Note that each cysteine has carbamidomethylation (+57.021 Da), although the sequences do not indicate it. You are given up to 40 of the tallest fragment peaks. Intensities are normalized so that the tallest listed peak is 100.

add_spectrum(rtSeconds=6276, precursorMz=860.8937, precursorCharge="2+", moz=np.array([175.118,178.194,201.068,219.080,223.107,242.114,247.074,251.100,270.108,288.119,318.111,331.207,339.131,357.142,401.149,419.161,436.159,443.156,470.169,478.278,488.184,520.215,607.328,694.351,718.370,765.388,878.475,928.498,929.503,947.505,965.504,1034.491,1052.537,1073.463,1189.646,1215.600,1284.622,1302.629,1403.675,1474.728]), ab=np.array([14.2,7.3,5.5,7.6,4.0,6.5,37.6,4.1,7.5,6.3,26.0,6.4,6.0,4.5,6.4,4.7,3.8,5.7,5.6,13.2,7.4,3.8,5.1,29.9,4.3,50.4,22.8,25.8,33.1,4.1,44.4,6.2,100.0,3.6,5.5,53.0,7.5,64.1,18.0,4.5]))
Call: MDATSYSSIASEFGVR
Reliability: very strong, 99%
Could also be: -
Mods: none
Formula: C73H113N19O27S
Calculated mass: 1719.7774 Da
Mass error: -2.6 ppm
Cleavages seen: 13 of 15
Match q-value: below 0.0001
Source protein: Protein disulfide-isomerase TMX3 (TMX3, Q96JJ7)
Location: 82-97
Taxon: Homo sapiens
Interpreted peaks: 175.118 = y1 +R, 331.207 = y3 +GV, 478.278 = y4 +F, 607.328 = y5 +E, 694.351 = y6 +S, 765.388 = y7 +A, 878.475 = y8 +I, 965.504 = y9 +S, 1052.537 = y10 +S, 1215.600 = y11 +Y, 1302.629 = y12 +S, 1403.675 = y13 +T, 1474.728 = y14 +A, 247.074 = b2 +MD, 318.111 = b3 +A, 419.161 = b4 +T, 947.505 = y9-H2O, 1284.622 = y12-H2O, 401.149 = b4-H2O, 488.184 = b5-H2O, 219.080 = a2, 223.107 = int. SY-CO, 251.100 = int. SY, 270.108 = int. DAT-H2O, 288.119 = int. DAT

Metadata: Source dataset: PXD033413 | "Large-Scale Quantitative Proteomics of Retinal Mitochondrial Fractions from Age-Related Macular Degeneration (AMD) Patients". This one is from Homo sapiens. Sample details: material: retinal pigment epithelium, organelle-enriched fraction; clinical group: early AMD (Minnesota Grading System stage 2). Protease for the digest: trypsin. Acquired on Orbitrap Fusion Lumos.